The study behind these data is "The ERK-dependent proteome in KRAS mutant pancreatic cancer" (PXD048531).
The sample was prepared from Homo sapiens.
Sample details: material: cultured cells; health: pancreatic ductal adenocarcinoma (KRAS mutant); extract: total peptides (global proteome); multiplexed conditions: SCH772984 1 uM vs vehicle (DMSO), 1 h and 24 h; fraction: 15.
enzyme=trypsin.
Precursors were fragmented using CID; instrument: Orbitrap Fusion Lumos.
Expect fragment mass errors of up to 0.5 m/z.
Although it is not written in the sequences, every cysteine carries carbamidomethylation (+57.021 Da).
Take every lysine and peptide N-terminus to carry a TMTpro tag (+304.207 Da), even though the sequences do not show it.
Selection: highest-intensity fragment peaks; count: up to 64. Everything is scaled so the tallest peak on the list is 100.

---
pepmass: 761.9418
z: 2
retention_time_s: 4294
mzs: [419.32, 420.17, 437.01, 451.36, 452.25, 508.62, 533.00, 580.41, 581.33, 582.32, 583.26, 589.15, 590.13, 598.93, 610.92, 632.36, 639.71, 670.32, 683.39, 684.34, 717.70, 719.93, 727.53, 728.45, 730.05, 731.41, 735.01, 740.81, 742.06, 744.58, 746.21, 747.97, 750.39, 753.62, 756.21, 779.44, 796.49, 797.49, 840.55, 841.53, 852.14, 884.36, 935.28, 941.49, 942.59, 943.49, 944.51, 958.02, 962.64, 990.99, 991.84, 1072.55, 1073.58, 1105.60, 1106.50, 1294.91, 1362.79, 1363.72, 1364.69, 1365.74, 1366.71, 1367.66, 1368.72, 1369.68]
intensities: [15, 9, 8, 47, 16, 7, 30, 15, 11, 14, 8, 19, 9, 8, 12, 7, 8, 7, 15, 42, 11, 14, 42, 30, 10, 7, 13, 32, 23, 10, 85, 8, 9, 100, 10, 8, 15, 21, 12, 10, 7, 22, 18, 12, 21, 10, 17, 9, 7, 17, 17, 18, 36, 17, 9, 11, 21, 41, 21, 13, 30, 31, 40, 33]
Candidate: NYTIFEK (99%)
Mods: only the fixed ones
Molecular formula: C59[13C]14H113N11[15N]4O19
Calculated monoisotopic mass: 1521.8688 Da
Error: +0.1 ppm
Source protein: Crooked neck-like protein 1 (CRNKL1, Q9BZJ0)
Observed mass: 1521.869 Da
Residues whose order the peaks leave open: none
Assigned peaks: 451.36: y1 | 727.53: y3 | 1072.55: b6 | 452.25: y1 13C | 580.41: y2 | 796.49: b4 | 683.39: b3 | 419.32: b1 | 582.32: b2 | 941.49: y5 | 840.55: y4 | 779.44: b4-NH3